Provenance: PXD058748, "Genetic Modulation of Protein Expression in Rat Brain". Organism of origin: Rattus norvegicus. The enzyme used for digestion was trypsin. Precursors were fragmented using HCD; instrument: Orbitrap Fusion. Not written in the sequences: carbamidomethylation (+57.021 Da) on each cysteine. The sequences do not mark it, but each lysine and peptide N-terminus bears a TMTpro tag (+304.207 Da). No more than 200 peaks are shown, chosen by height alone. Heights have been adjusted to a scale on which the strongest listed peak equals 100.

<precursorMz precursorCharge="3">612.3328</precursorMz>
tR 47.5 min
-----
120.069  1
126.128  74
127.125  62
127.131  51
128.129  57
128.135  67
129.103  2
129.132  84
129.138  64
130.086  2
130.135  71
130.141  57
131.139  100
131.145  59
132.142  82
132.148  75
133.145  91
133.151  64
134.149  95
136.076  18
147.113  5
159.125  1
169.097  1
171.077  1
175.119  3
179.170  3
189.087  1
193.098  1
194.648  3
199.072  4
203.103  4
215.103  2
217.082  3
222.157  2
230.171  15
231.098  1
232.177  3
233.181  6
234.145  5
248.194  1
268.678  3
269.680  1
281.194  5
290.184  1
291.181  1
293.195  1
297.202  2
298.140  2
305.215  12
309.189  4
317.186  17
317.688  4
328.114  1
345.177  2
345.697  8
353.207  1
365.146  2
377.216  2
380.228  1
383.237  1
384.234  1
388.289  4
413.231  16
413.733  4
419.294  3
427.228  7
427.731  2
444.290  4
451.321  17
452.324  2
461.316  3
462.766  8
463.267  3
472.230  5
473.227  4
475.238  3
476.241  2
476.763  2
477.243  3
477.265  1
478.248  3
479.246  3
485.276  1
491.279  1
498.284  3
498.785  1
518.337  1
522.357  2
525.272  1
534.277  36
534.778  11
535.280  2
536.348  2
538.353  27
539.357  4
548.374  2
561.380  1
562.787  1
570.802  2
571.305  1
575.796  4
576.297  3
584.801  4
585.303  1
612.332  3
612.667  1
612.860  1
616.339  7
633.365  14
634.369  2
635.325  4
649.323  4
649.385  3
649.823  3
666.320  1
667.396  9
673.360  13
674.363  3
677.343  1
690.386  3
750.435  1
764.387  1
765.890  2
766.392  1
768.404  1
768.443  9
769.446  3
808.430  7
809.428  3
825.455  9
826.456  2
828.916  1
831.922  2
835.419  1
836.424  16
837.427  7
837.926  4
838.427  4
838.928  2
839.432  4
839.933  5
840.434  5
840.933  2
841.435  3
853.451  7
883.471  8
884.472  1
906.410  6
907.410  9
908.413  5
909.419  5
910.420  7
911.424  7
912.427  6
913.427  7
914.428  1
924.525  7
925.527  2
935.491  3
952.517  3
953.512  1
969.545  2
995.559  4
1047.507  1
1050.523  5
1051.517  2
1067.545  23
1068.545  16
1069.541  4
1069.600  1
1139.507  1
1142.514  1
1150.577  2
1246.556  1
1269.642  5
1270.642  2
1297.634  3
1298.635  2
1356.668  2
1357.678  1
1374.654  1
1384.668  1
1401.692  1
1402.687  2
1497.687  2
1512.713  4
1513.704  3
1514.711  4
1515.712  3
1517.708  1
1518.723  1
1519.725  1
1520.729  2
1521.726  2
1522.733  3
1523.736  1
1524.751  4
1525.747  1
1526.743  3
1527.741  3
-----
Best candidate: RGDGYVDTESK
Match confidence: almost certain
Could also be: n/a
Elemental formula: C66[13C]14H129N17[15N]4O27
Calculated monoisotopic mass: 1833.9718 Da
Precursor error: +2.6 ppm
Share of listed intensity explained: 83%
Bonds covered: 10 of 10
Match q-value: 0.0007
Source protein: Selenoprotein W (Selenow, P63301)
Species: Rattus norvegicus
Neutral mass: 1833.977 Da
Order not fixed by the main ion series: none
Explained peaks: reporter ion at 126.128 | reporter ion at 127.125 | reporter ion at 127.131 | reporter ion at 128.129 | reporter ion at 128.135 | reporter ion at 129.132 | reporter ion at 129.138 | reporter ion at 130.135 | reporter ion at 130.141 | reporter ion at 131.139 | reporter ion at 131.145 | reporter ion at 132.142 | reporter ion at 132.148 | reporter ion at 133.145 | reporter ion at 133.151 | reporter ion at 134.149 | imm Y at 136.076 | int DT-CO at 189.087 | int DT-H2O at 199.072 | int TE-CO at 203.103 | int VD at 215.103 | int DT at 217.082 | int TE at 231.098 | whole tag at 305.215 | b3++ at 317.186 | b3++ iso1 at 317.688 | b4++ at 345.697 | b5++ at 427.228 | b5++ iso1 at 427.731 | y1 at 451.321 | y1 iso1 at 452.324 | b1 at 461.316 | b6++ at 476.763 | b6++ iso1 at 477.265 | b2 at 518.337 | b7-H2O++ at 525.272 | b7++ at 534.277 | b7++ iso1 at 534.778 | b7++ iso2 at 535.280 | y2 at 538.353 | y2 iso1 at 539.357 | b8-H2O++ at 575.796 | b8-H2O++ iso1 at 576.297 | b8++ at 584.801 | b8++ iso1 at 585.303 | precursor+++ at 612.332 | precursor+++ iso1 at 612.667 | b3-NH3 at 616.339 | b3 at 633.365 | b3 iso1 at 634.369 | b9++ at 649.323 | y3-H2O at 649.385 | b9++ iso1 at 649.823 | y3 at 667.396 | b4-NH3 at 673.360 | b4-NH3 iso1 at 674.363 | b4 at 690.386 | y4-H2O at 750.435 | y4 at 768.443 | y4 iso1 at 769.446 | a5 at 825.455 | a5 iso1 at 826.456 | b5-NH3 at 836.424 | b5-NH3 iso1 at 837.427 | b5-NH3 iso2 at 838.427 | b5-NH3 iso3 at 839.432 | b5 at 853.451 | y5 at 883.471 | y5 iso1 at 884.472 | a6 at 924.525 | a6 iso1 at 925.527 | b6-NH3 at 935.491 | b6 at 952.517 | b7-NH3 at 1050.523 | b7-NH3 iso1 at 1051.517 | b7 at 1067.545 | b7 iso1 at 1068.545 | b7 iso2 at 1069.541 | b8-H2O at 1150.577 | a9 at 1269.642 | a9 iso1 at 1270.642 | b9 at 1297.634 | b9 iso1 at 1298.635 | y10-H2O at 1356.668 | y10-H2O iso1 at 1357.678 | b10 at 1384.668